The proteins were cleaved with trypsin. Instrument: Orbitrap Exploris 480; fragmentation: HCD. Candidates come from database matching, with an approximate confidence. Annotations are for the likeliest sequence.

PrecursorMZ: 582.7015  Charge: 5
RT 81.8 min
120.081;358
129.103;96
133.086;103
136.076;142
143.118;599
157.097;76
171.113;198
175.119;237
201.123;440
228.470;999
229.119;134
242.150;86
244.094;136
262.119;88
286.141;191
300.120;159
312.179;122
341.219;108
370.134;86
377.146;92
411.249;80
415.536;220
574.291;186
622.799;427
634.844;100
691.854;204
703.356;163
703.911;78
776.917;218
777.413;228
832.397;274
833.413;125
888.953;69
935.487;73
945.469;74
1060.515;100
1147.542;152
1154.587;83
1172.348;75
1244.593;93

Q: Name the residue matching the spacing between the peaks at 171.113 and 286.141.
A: Gap: 115.028 | Match: aspartate (D) | Residue mass: 115.027

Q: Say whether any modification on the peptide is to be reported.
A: No modification to report.

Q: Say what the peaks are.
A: 120.081 [immonium F], 136.076 [immonium Y], 143.118 [a2], 171.113 [b2], 175.119 [y1], 201.123 [IS internal], 229.119 [LD internal], 262.119 [NF internal], 286.141 [b3], 300.120 [PSD internal], 312.179 [y2], 377.146 [NFD internal], 411.249 [y3], 415.536 [y10^3+], 622.799 [y10^2+], 703.356 [y5], 776.917 [b14^2+], 777.413 [b14^2+ isotope], 832.397 [y6], 1060.515 [y8], 1147.542 [y9], 1244.593 [y10]

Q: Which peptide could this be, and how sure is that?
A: GLDISNVKHVINFDLPSDIEEYVHR
Est. probability: 0.99

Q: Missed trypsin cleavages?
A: 1 left uncut: after K8.

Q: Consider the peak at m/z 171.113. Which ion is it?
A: That peak, m/z 171.113, is b2: the first 2 residues (GL), charge 1+.